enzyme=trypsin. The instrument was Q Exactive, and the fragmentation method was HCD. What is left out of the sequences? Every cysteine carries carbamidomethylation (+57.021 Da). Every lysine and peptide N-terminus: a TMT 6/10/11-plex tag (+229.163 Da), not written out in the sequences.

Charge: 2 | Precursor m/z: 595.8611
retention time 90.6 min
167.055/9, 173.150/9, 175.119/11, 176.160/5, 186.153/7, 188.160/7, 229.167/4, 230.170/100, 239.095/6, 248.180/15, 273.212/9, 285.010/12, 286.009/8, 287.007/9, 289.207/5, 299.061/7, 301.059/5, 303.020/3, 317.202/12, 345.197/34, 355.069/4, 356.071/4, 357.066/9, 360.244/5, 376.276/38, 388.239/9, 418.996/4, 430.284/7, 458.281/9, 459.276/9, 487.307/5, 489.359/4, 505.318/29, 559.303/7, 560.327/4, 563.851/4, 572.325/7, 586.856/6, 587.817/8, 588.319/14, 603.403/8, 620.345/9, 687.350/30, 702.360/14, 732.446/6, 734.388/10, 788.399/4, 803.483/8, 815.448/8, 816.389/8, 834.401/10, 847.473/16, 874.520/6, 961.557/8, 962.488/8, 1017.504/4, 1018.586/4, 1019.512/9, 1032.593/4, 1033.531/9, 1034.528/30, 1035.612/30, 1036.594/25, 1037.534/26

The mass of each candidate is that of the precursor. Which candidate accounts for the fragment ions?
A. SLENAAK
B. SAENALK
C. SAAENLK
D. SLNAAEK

Option C. The counts of b and y ions that match are 5 for A, 8 for B, 12 for C and 6 for D.

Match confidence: very high
Marked peaks: 376.276 y1, 489.359 y2, 603.403 y3, 732.446 y4, 803.483 y5, 874.520 y6, 317.202 b1, 388.239 b2, 459.276 b3, 588.319 b4, 702.360 b5, 815.448 b6, 289.207 a1, 360.244 a2, 560.327 a4, 586.856 precursor-H2O(2+), 230.170 cleaved tag